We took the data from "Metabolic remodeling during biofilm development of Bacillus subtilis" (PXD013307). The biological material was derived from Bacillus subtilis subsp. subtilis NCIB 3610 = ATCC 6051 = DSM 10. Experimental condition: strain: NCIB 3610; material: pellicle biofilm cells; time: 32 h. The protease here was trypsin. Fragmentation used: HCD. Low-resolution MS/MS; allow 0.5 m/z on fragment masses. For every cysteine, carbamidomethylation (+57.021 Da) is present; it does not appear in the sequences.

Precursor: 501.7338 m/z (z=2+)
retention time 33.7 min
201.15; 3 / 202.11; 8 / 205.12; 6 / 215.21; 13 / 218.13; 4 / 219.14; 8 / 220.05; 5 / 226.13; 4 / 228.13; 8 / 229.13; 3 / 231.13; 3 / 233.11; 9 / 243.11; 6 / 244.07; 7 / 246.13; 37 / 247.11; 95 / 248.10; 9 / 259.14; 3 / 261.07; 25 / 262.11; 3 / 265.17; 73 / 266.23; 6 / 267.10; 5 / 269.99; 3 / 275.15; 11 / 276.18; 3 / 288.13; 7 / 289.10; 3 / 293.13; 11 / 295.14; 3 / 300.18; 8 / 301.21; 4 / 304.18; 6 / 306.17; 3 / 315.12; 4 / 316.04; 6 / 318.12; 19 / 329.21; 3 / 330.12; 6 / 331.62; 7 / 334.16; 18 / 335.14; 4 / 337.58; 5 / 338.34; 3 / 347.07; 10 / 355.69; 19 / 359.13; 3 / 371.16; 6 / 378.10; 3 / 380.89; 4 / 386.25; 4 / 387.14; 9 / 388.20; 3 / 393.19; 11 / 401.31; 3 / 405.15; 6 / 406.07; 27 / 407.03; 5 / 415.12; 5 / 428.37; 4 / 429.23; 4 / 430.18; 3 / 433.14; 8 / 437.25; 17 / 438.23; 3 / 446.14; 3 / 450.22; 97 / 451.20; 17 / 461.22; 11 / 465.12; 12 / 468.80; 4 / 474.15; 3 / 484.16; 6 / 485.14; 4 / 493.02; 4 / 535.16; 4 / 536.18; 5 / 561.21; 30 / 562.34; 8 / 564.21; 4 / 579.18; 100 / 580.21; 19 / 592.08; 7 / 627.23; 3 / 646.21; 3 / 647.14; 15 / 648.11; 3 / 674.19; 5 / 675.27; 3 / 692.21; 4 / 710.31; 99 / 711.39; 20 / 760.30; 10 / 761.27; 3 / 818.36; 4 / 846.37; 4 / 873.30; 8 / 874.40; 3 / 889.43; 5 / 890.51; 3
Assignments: y2 +VK at 246.13 | y3 +F at 393.19 | y4 +G at 450.22 | y5 +E at 579.18 | y6 +M at 710.31 | y6++ at 355.69 | y7 +Y at 873.30 | y7++ at 437.25 | b2 +EY at 293.13 | y2-H2O at 228.13 | b2-H2O at 275.15 | b3-H2O at 406.07 | b4-H2O at 535.16 | a2 at 265.17 | b3-H2O isotope at 407.03 | y4 isotope at 451.20 | y5 isotope at 580.21 | y6 isotope at 711.39 | y7 isotope at 874.40
Top candidate: EYMEGFVK
Match probability: 99%
Competing matches: none close
Molecular formula: C46H67N9O14S; Monoisotopic mass: 1001.4528 Da; Precursor mass error: +0.2 ppm; Bond coverage: 6 of 7; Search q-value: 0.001; Protein match: Leucine--tRNA ligase (leuS, P36430); Organism: Bacillus subtilis; Observed mass: 1001.453 Da; Order not shown by the fragments: V7-K8